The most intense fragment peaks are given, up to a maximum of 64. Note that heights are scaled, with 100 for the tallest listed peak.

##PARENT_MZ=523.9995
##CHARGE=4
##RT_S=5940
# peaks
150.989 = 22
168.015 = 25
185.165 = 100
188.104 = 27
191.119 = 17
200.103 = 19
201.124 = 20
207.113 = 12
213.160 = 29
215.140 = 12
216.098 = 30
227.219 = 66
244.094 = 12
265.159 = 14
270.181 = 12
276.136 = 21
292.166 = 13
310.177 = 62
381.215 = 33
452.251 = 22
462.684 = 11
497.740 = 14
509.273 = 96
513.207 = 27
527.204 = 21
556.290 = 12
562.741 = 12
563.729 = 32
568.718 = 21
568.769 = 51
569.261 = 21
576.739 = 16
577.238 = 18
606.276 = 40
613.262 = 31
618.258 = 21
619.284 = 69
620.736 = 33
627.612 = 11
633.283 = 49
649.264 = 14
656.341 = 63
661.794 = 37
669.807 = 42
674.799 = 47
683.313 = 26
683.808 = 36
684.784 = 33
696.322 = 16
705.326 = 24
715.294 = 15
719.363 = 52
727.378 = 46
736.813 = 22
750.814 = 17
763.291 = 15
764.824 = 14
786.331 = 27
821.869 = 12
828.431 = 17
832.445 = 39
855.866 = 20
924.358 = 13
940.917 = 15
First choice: IVGLDQVAGMNETAFGAAYK plus a calcium ion in place of two protons (+37.947 Da), site not determined, probability 90%
Species: Danio rerio
Peak assignments:
mz,ion
185.165,a2
200.103,internal-GAA
213.160,b2
270.181,b3
276.136,internal-AFG
292.166,y2-H2O
310.177,y2
381.215,y3
452.251,y4
509.273,y5
649.264,y12^2
656.341,y6
684.784,y13^2
727.378,y7
828.431,y8
855.866,y16^2
940.917,y18^2

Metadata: Origin (species): Danio rerio. Anti-GFP agarose immunoprecipitation from oocyte or embryo lysates, on-bead tryptic digestion; nanoLC (PepMap C18, 120 min gradient) on Orbitrap Exploris 480 or Orbitrap Eclipse with FAIMS, data-dependent acquisition. The sample was digested using trypsin. The fragmentation method was HCD.